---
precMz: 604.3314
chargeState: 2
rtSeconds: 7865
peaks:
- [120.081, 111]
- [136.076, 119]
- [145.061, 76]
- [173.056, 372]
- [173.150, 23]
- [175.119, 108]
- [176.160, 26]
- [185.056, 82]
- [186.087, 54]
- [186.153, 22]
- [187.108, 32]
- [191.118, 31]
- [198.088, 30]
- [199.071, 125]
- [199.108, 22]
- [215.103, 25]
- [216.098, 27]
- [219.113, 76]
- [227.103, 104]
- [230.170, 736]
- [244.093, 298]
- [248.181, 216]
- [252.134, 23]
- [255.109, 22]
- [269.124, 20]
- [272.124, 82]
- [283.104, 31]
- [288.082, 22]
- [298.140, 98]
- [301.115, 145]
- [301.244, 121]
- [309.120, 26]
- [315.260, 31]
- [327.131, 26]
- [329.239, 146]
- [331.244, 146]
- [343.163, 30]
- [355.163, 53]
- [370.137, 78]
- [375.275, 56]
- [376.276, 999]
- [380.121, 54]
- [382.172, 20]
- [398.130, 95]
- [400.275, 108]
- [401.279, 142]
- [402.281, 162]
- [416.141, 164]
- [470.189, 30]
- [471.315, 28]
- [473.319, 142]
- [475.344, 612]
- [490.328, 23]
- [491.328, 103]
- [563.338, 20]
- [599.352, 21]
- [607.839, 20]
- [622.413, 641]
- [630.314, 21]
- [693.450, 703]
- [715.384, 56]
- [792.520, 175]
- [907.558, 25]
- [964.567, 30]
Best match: DGAGDVAFVK[TMT6plex] 0.99
Molecular formula: C51[13C]4H87N12[15N]O17
Explained intensity: 67%
Backbone bonds with an ion: 8 of 9
Protein: Serotransferrin (TF, P02787)
Location: 216-225
Protein's organism: Homo sapiens
Residues the ladder does not order: D1-G2
Explained peaks:
y1: 376.276
tag ion: 230.170
y4: 693.450
y3: 622.413
y2: 475.344
b2: 173.056
b3: 244.093
y5: 792.520
b5: 416.141
b4: 301.115
immonium F: 120.081
b5-H2O: 398.130
internal-GDV: 272.124
a2: 145.061
internal-AF: 219.113
internal-GAG: 186.087
internal-DV-CO: 187.108
internal-AF-CO: 191.118
b4-H2O: 283.104
y7: 964.567
internal-AGDV: 343.163
a3: 216.098
internal-DV: 215.103

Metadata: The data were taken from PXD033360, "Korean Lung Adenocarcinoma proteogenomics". The sample originates from Homo sapiens. Conditions of this sample: material: lung tissue; clinical group: never-smoker lung adenocarcinoma without EGFR or ALK alteration; extract: tryptic peptides, high-pH reversed-phase fraction, global proteome; fraction: 18. Cleaved with trypsin. MS/MS on Q Exactive, fragmentation by HCD.